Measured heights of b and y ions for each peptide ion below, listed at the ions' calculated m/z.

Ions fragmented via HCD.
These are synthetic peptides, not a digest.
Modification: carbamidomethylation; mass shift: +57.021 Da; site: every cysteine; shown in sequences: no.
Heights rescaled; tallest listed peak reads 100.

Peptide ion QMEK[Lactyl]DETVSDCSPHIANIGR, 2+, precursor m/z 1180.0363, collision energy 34
175.119 , 18 "y(1)"
232.140 , 28 "y(2)"
260.106 , 20 "b(2)"
389.149 , 16 "b(3)"
459.267 , 44 "y(4)"
530.305 , 100 "y(5)"
643.389 , 21 "y(6)"
877.500 , 50 "y(8)"
964.532 , 24 "y(9)"

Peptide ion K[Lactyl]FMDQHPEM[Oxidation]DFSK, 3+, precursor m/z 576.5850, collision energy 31
147.113 , 89 "y(1)"
234.145 , 62 "y(2)"
348.192 , 100 "b(2)"
381.213 , 51 "y(3)"
435.189 , 40 "y(7)++"
478.718 , 4 "b(7)++"
479.232 , 15 "b(3)"
496.240 , 11 "y(4)"
503.719 , 27 "y(8)++"
594.259 , 24 "b(4)"
616.757 , 4 "b(9)++"
625.261 , 27 "y(10)++"
643.276 , 16 "y(5)"
674.271 , 23 "b(10)++"
690.782 , 83 "y(11)++"
722.318 , 18 "b(5)"
747.805 , 3 "b(11)++"
764.316 , 49 "y(12)++"
772.318 , 18 "y(6)"
859.377 , 23 "b(6)"
869.371 , 100 "y(7)"
1006.430 , 16 "y(8)"
1085.472 , 1 "b(8)"
1249.515 , 2 "y(10)"

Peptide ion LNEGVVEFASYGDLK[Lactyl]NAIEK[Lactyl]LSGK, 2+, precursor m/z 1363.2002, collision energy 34
147.113 , 54 "y(1)"
204.134 , 40 "y(2)"
228.134 , 73 "b(2)"
291.166 , 100 "y(3)"
357.177 , 82 "b(3)"
404.250 , 74 "y(4)"
414.198 , 51 "b(4)"
604.366 , 85 "y(5)"
733.409 , 78 "y(6)"
846.493 , 41 "y(7)"
917.530 , 50 "y(8)"

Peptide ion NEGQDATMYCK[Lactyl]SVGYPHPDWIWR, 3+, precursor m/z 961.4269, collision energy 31
175.119 , 44 "y(1)"
244.093 , 85 "b(2)"
301.114 , 30 "b(3)"
361.198 , 46 "y(2)"
474.282 , 15 "y(3)"
505.254 , 3 "y(7)++"
544.200 , 18 "b(5)"
553.780 , 4 "y(8)++"
615.237 , 17 "b(6)"
635.312 , 4 "y(9)++"
660.362 , 48 "y(4)"
663.823 , 13 "y(10)++"
713.357 , 15 "y(11)++"
716.285 , 8 "b(7)"
756.873 , 25 "y(12)++"
778.821 , 16 "b(13)++"
856.931 , 22 "y(13)++"
872.441 , 100 "y(6)"
936.946 , 7 "y(14)++"
1005.920 , 9 "b(17)++"
1009.500 , 32 "y(7)"
1106.553 , 61 "y(8)"
1170.040 , 4 "y(18)++"
1269.616 , 11 "y(9)"
1326.638 , 50 "y(10)"
1425.706 , 7 "y(11)"
1512.738 , 6 "y(12)"
2010.832 , 8 "b(17)"

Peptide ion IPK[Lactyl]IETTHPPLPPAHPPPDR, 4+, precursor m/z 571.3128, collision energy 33
175.119 , 37 "y(1)"
211.144 , 16 "b(2)"
242.629 , 22 "y(4)++"
291.156 , 90 "y(5)++"
327.197 , 15 "b(5)++"
359.685 , 8 "y(6)++"
387.199 , 12 "y(3)"
411.260 , 24 "b(3)"
428.245 , 8 "b(7)++"
430.903 , 28 "y(12)+++"
443.730 , 6 "y(8)++"
484.251 , 41 "y(4)"
492.257 , 52 "y(9)++"
496.774 , 3 "b(8)++"
545.301 , 5 "b(9)++"
581.304 , 100 "y(5)"
593.827 , 16 "b(10)++"
597.325 , 10 "y(11)++"
624.664 , 6 "y(17)+++"
645.851 , 59 "y(12)++"
650.369 , 11 "b(11)++"
653.387 , 3 "b(5)"
691.369 , 5 "y(18)+++"
723.720 , 7 "y(19)+++"
782.940 , 7 "b(14)++"
851.470 , 6 "b(15)++"
886.453 , 8 "y(8)"
983.506 , 17 "y(9)"
1089.594 , 4 "b(9)"
1186.647 , 12 "b(10)"
1193.643 , 5 "y(11)"
1299.731 , 6 "b(11)"

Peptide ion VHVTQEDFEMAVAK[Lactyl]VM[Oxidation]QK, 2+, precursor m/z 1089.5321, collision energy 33
147.113 , 11 "y(1)"
237.135 , 100 "b(2)"
275.171 , 9 "y(2)"
336.203 , 52 "b(3)"
422.207 , 24 "y(3)"
437.251 , 9 "b(4)"
521.275 , 14 "y(4)"
565.309 , 9 "b(5)"
694.352 , 5 "b(6)"
721.391 , 8 "y(5)"
792.428 , 14 "y(6)"
809.379 , 8 "b(7)"
891.497 , 8 "y(7)"
956.447 , 8 "b(8)"
1085.490 , 11 "b(9)"
1093.574 , 5 "y(9)"
1222.617 , 4 "y(10)"
1287.567 , 8 "b(11)"
1386.636 , 8 "b(12)"
1457.673 , 6 "b(13)"

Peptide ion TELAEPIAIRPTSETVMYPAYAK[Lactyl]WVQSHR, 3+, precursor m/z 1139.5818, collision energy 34
175.119 , 13 "y(1)"
231.098 , 51 "b(2)"
312.178 , 5 "y(2)"
344.182 , 30 "b(3)"
399.210 , 9 "y(3)"
415.219 , 19 "b(4)"
527.268 , 12 "y(4)"
544.261 , 9 "b(5)"
623.820 , 4 "y(9)++"
626.337 , 14 "y(5)"
641.314 , 2 "b(6)"
707.865 , 22 "y(11)++"
789.397 , 7 "y(12)++"
805.425 , 2 "b(15)++"
812.416 , 26 "y(6)"
825.435 , 3 "b(8)"
938.519 , 3 "b(9)"
1012.532 , 19 "y(7)"
1083.569 , 27 "y(8)"
1094.620 , 4 "b(10)"
1240.113 , 3 "y(20)++"
1246.633 , 19 "y(9)"
1317.670 , 15 "y(10)"
1332.174 , 4 "y(22)++"
1379.753 , 2 "b(13)"
1388.716 , 2 "y(23)++"
1414.723 , 100 "y(11)"
1437.242 , 46 "y(24)++"
1501.763 , 8 "y(25)++"
1537.282 , 10 "y(26)++"
1577.786 , 15 "y(12)"
1593.824 , 3 "y(27)++"
1609.843 , 4 "b(15)"
1708.826 , 7 "y(13)"
1839.952 , 7 "b(17)"

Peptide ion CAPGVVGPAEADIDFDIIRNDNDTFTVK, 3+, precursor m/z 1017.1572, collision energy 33
147.113 , 27 "y(1)"
232.075 , 48 "b(2)"
246.181 , 18 "y(2)"
329.128 , 11 "b(3)"
347.229 , 28 "y(3)"
386.149 , 20 "b(4)"
485.218 , 33 "b(5)"
494.297 , 12 "y(4)"
584.286 , 12 "b(6)"
595.345 , 35 "y(5)"
641.308 , 8 "b(7)"
710.372 , 7 "y(6)"
718.381 , 9 "y(12)++"
824.415 , 33 "y(7)"
849.428 , 19 "y(14)++"
906.942 , 7 "y(15)++"
963.484 , 18 "y(16)++"
1020.997 , 12 "y(17)++"
1053.485 , 9 "y(9)"
1056.516 , 27 "y(18)++"
1113.528 , 6 "b(21)++"
1121.037 , 17 "y(19)++"
1156.556 , 8 "y(20)++"
1205.082 , 54 "y(21)++"
1209.586 , 7 "y(10)"
1233.593 , 100 "y(22)++"
1278.587 , 7 "b(24)++"
1283.127 , 49 "y(23)++"
1322.670 , 5 "y(11)"
1361.172 , 7 "y(25)++"
1409.698 , 16 "y(26)++"
1435.754 , 13 "y(12)"
1697.849 , 10 "y(14)"
1812.876 , 6 "y(15)"
1925.960 , 5 "y(16)"

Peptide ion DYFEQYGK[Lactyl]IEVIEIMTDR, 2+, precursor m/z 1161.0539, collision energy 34
175.119 , 54 "y(1)"
279.098 , 49 "b(2)"
290.146 , 6 "y(2)"
391.194 , 15 "y(3)"
426.166 , 27 "b(3)"
522.234 , 37 "y(4)"
555.209 , 13 "b(4)"
635.318 , 33 "y(5)"
683.267 , 8 "b(5)"
764.361 , 34 "y(6)"
846.330 , 10 "b(6)"
877.445 , 37 "y(7)"
976.513 , 38 "y(8)"
1105.556 , 78 "y(9)"
1218.640 , 67 "y(10)"
1418.756 , 15 "y(11)"
1475.777 , 100 "y(12)"
1638.841 , 48 "y(13)"

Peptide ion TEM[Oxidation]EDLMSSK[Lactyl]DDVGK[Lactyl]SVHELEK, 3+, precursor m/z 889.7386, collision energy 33
147.113 , 27 "y(1)"
231.098 , 36 "b(2)"
276.155 , 14 "y(2)"
328.174 , 10 "y(5)++"
378.133 , 15 "b(3)"
389.239 , 21 "y(3)"
518.282 , 20 "y(4)"
549.793 , 10 "y(9)++"
622.202 , 12 "b(5)"
655.341 , 48 "y(5)"
656.841 , 10 "y(11)++"
754.409 , 17 "y(6)"
841.441 , 42 "y(7)"
857.928 , 16 "y(14)++"
901.444 , 37 "y(15)++"
966.965 , 17 "y(16)++"
1041.557 , 23 "y(8)"
1081.020 , 15 "y(18)++"
1098.579 , 100 "y(9)"
1197.647 , 23 "y(10)"
1312.674 , 24 "y(11)"
1427.701 , 23 "y(12)"
1801.881 , 10 "y(15)"

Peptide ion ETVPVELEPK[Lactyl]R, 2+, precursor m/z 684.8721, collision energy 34
175.119 , 24 "y(1)"
231.098 , 16 "b(2)"
330.166 , 3 "b(3)"
427.219 , 1 "b(4)"
472.288 , 30 "y(3)"
520.293 , 21 "y(8)++"
569.827 , 2 "y(9)++"
601.330 , 14 "y(4)"
655.330 , 1 "b(6)"
714.414 , 26 "y(5)"
843.457 , 58 "y(6)"
942.525 , 21 "y(7)"
1039.578 , 100 "y(8)"
1138.647 , 4 "y(9)"

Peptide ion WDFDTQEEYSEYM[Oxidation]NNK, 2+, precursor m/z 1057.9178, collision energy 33
147.113 , 16 "y(1)"
261.156 , 24 "y(2)"
302.114 , 100 "b(2)"
375.199 , 43 "y(3)"
449.182 , 15 "b(3)"
522.234 , 38 "y(4)"
564.209 , 16 "b(4)"
685.297 , 48 "y(5)"
901.372 , 53 "y(7)"
1064.435 , 28 "y(8)"
1193.478 , 23 "y(9)"
1322.521 , 22 "y(10)"

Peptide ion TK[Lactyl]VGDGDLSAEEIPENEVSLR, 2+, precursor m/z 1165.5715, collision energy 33
175.119 , 6 "y(1)"
288.203 , 2 "y(2)"
302.171 , 37 "b(2)"
375.235 , 8 "y(3)"
401.239 , 14 "b(3)"
458.261 , 1 "b(4)"
474.303 , 6 "y(4)"
573.288 , 2 "b(5)"
603.346 , 2 "y(5)"
630.309 , 1 "b(6)"
717.389 , 7 "y(6)"
745.336 , 4 "b(7)"
846.432 , 2 "y(7)"
858.420 , 2 "b(8)"
943.484 , 100 "y(8)"
1056.568 , 18 "y(9)"
1145.532 , 2 "b(11)"
1185.611 , 15 "y(10)"
1274.575 , 2 "b(12)"
1314.654 , 15 "y(11)"
1385.691 , 15 "y(12)"
1472.723 , 22 "y(13)"
1585.807 , 9 "y(14)"
1700.834 , 3 "y(15)"
1757.855 , 6 "y(16)"
1872.882 , 2 "y(17)"
1929.904 , 8 "y(18)"